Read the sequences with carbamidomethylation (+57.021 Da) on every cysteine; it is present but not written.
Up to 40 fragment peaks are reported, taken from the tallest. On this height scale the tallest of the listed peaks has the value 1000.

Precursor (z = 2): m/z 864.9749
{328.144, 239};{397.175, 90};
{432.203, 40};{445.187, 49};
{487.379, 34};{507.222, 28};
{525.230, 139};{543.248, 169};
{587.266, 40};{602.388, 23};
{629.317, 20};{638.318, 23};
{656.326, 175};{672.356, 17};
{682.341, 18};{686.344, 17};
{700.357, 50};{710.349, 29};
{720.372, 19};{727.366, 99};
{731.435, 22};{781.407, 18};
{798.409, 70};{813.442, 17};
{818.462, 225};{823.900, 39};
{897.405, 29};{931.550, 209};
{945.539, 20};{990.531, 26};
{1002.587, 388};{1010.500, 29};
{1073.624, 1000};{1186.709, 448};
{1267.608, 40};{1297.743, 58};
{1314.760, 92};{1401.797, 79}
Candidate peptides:
- (fo)-ALDSQIAALSEDIVKK | fairly high, 85%
Modified residues: formylation on the N-terminus
Explained intensity: 80%
Precursor neutral mass: 1727.935 Da
What each peak is:
602.388 y5
731.435 y6
818.462 y7
931.550 y8
1002.587 y9
1073.624 y10
1186.709 y11
1314.760 y12
1401.797 y13
543.248 b5
656.326 b6
727.366 b7
798.409 b8
1297.743 y12-NH3
397.175 b4-H2O
525.230 b5-H2O
638.318 b6-H2O

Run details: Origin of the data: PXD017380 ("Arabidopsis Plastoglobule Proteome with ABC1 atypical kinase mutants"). Organism(s): Arabidopsis thaliana. Sample details: strain: Col-0; time: 2.5 weeks growth; medium: soil, 16 hour photoperiod. The protein sample was treated with trypsin for digestion. The instrument used was Q Exactive.